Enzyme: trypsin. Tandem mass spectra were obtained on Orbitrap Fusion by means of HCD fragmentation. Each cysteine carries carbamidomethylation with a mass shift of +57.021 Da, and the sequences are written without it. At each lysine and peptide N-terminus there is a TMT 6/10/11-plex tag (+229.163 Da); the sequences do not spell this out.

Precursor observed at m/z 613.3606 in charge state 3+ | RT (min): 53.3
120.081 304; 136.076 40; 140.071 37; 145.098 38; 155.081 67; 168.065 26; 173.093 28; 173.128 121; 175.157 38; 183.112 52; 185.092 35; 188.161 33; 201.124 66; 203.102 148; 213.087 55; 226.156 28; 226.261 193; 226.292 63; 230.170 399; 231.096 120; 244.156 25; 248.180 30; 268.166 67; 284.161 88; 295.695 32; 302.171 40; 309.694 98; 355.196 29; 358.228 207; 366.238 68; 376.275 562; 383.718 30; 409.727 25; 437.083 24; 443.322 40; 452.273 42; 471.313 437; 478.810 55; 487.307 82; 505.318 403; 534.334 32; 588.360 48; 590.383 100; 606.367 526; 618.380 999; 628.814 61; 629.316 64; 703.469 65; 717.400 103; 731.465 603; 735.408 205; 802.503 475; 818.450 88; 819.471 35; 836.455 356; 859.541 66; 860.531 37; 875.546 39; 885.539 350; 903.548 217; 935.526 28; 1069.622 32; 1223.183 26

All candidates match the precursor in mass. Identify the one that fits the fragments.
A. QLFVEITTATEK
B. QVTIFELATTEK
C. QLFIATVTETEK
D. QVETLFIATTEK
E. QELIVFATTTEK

Option C: QLFIATVTETEK. Per candidate, the matched b and y ions number 6 for A, 4 for B, 12 for C, 4 for D and 4 for E.

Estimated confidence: 0.99
Peak annotations:
  120.081 imm(F)
  145.098 int AT-CO
  155.081 int AT-H2O
  173.093 int AT
  173.128 int TV-CO
  183.112 int TV-H2O
  201.124 int TV
  203.102 int TE-CO
  213.087 int TE-H2O
  230.170 whole tag
  231.096 int TE
  244.156 y2-H2O++
  284.161 int TVT-H2O
  302.171 int TVT
  358.228 b1
  376.275 y1
  409.727 y5-H2O++
  443.322 a2
  471.313 b2
  487.307 y2-H2O
  505.318 y2
  588.360 y3-H2O
  590.383 a3
  606.367 y3
  618.380 b3
  703.469 a4
  717.400 y4-H2O
  731.465 b4
  735.408 y4
  802.503 b5
  818.450 y5-H2O
  836.455 y5
  885.539 b6-H2O
  903.548 b6
  935.526 y6